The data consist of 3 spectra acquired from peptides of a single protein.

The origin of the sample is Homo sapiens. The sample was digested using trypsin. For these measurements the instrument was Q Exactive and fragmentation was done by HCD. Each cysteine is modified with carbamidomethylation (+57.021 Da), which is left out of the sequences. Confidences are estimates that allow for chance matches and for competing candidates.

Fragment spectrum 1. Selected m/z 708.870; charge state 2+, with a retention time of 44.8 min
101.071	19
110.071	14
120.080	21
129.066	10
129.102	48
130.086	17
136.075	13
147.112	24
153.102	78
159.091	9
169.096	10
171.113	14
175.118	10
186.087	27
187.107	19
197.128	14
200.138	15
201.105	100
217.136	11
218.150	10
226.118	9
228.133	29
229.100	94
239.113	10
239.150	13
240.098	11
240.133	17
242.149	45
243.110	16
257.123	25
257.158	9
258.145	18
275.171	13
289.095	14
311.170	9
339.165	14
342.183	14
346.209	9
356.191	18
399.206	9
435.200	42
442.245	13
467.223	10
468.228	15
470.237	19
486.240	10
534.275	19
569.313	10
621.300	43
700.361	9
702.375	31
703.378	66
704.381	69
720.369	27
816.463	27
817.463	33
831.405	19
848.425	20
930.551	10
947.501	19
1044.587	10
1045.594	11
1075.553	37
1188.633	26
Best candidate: PMLGAVQVSVCQK
Probability: 99%
Fragment assignments:
201.105	a2
229.100	b2
129.102	y1-H2O
242.149	int(LGA)
621.300	y5
435.200	y3
1075.553	y10
228.133	int(GAV)
720.369	y6
1188.633	y11
147.112	y1
848.425	y7
831.405	y7-NH3
947.501	y8
101.071	imm Q
534.275	y4
470.237	b5
356.191	int(GAVQ)
258.145	y2-NH3
130.086	y1-NH3
342.183	b3
442.245	a5
275.171	y2
569.313	b6
257.158	y2-H2O
399.206	b4
700.361	precursor-NH3++

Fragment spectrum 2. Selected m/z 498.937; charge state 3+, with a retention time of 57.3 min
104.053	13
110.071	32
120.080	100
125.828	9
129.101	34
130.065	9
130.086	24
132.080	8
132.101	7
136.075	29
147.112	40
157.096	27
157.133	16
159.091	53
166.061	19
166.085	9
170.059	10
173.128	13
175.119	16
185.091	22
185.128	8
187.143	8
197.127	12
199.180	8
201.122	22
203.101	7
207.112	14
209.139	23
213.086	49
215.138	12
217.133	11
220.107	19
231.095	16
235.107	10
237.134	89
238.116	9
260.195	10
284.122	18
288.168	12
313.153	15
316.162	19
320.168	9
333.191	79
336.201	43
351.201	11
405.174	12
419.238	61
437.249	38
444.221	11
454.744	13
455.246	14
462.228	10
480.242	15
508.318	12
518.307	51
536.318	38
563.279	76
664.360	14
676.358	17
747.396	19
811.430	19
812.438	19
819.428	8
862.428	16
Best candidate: VHVTVPDAITEWK
Probability: 99%
Fragment assignments:
237.134	b2
333.191	y2
563.279	y4
419.238	b4-H2O
159.091	imm W
518.307	b5-H2O
213.086	int(PD)
336.201	b3
147.112	y1
536.318	b5
437.249	b4
129.101	y1-H2O
110.071	imm H
130.086	y1-NH3
209.139	a2
201.122	int(VT)
185.091	int(PD-CO)
316.162	y2-NH3
747.396	y6
284.122	int(PDA)
676.358	y5
231.095	int(TE)
862.428	y7
157.133	int(AI-CO)
480.242	y8++
173.128	int(VT-CO)
508.318	a5
215.138	int(IT)
197.127	int(VP)
444.221	y3-H2O
462.228	y3
185.128	int(AI)
819.428	b8
187.143	int(IT-CO)
203.101	int(TE-CO)

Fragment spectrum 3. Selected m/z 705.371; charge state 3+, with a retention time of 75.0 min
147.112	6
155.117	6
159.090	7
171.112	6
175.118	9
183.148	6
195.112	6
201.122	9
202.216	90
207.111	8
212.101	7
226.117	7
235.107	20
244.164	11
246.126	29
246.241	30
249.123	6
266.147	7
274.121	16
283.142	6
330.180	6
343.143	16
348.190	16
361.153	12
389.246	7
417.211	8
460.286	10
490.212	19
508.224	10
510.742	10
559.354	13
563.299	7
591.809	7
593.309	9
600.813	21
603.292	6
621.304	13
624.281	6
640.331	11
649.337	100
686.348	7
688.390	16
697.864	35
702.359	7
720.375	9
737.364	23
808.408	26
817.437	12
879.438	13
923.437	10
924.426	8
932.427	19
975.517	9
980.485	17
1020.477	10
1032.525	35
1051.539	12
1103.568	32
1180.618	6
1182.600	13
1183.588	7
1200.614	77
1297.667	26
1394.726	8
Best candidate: CISFLVPPPAGGTEEVATIR
Probability: 99%
Fragment assignments:
649.337	y13++
1200.614	y12
697.864	y14++
1032.525	y10
1103.568	y11
246.126	a2
1297.667	b13
600.813	y12++
235.107	int(SF)
490.212	b4-H2O
274.121	b2
343.143	b3-H2O
688.390	y6
348.190	int(ISF)
1182.600	y12-H2O
559.354	y5
621.304	b5
361.153	b3
817.437	b7
640.331	y13-H2O++
508.224	b4
460.286	y4
720.375	b6
201.122	int(IS)
175.118	y1
975.517	y9
593.309	a5
207.111	int(SF-CO)
1394.726	y14
266.147	int(PPA)
1183.588	y12-NH3
389.246	y3
591.809	y12-H2O++
702.359	b6-H2O
226.117	int(PAG)
603.292	b5-H2O
195.112	int(PP)
171.112	int(VA)
330.180	int(ISF-H2O)

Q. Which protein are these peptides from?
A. Alpha-2-macroglobulin-like protein 1 (A2ML1, A8K2U0).

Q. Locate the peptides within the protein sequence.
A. CISFLVPPPAGGTEEVATIR (78-97), PMLGAVQVSVCQK (249-261), VHVTVPDAITEWK (752-764).

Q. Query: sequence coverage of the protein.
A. Coverage 3% (46/1454 residues).